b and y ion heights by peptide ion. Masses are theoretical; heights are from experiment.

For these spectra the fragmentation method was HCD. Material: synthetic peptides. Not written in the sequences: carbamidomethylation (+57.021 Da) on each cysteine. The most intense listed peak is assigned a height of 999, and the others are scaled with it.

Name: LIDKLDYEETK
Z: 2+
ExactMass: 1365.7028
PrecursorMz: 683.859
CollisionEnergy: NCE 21
peaks:
  - [147.113, 180, "y1"]
  - [227.175, 250, "b2"]
  - [248.160, 529, "y2"]
  - [342.202, 190, "b3"]
  - [470.297, 140, "b4"]
  - [513.261, 320, "y8++"]
  - [570.775, 999, "y9++"]
  - [583.381, 240, "b5"]
  - [627.317, 340, "y10++"]
  - [669.309, 410, "y5"]
  - [698.408, 300, "b6"]
  - [784.336, 500, "y6"]
  - [897.420, 659, "y7"]
  - [990.514, 190, "b8"]
  - [1025.515, 180, "y8"]
  - [1119.557, 380, "b9"]
  - [1140.542, 719, "y9"]
  - [1220.604, 170, "b10"]

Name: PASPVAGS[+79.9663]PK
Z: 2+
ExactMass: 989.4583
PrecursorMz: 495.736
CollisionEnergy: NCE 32
peaks:
  - [147.113, 60, "y1"]
  - [169.097, 999, "b2"]
  - [244.166, 320, "y2"]
  - [256.129, 679, "b3"]
  - [353.182, 40, "b4"]
  - [368.175, 260, "y7++"]
  - [411.164, 30, "y3"]
  - [411.691, 90, "y8++"]
  - [452.250, 30, "b5"]
  - [468.185, 70, "y4"]
  - [523.287, 20, "b6"]
  - [539.223, 290, "y5"]
  - [638.291, 130, "y6"]
  - [735.344, 579, "y7"]
  - [822.376, 689, "y8"]
  - [893.413, 300, "y9"]

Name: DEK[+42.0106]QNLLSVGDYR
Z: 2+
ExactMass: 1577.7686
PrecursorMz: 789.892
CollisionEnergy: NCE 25
peaks:
  - [175.119, 60, "y1"]
  - [338.182, 360, "y2"]
  - [415.182, 150, "b3"]
  - [453.209, 60, "y3"]
  - [510.231, 629, "y4"]
  - [543.241, 150, "b4"]
  - [609.299, 270, "y5"]
  - [657.284, 120, "b5"]
  - [696.331, 999, "y6"]
  - [770.368, 300, "b6"]
  - [809.415, 679, "y7"]
  - [883.452, 220, "b7"]
  - [922.499, 230, "y8"]
  - [970.484, 50, "b8"]
  - [1036.542, 340, "y9"]
  - [1069.552, 60, "b9"]
  - [1164.601, 160, "y10"]
  - [1241.601, 40, "b11"]